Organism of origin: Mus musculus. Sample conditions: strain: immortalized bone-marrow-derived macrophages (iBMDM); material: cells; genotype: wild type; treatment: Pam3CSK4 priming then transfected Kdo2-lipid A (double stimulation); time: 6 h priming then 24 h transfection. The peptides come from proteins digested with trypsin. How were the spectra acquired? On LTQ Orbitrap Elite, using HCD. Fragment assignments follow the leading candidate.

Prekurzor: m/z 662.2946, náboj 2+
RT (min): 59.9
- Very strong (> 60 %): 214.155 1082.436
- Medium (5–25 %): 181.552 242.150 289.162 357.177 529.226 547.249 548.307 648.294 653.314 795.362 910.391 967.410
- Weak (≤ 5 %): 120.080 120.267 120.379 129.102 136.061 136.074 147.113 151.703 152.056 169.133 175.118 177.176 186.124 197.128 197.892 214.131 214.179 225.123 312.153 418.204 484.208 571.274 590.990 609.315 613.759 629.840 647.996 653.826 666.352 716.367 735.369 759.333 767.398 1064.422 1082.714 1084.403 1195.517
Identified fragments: 175.118 y1 +R, 289.162 y2 +N, 418.204 y3 +E, 547.249 y4 +E, 648.294 y5 +T, 795.362 y6 +F, 910.391 y7 +D, 967.410 y8 +G, 484.208 y8 2+, 1082.436 y9 +D, 1195.517 y10 +L, 242.150 b2 +[Carbamidomethyl]-AL, 357.177 b3 +D, 529.226 b5 +GD, 1064.422 y9-H2O, 759.333 b7-H2O, 214.155 a2, 120.080 immonium F
Assignment: [Carbamidomethyl]-ALDGDFTEENR
Confidence: 80%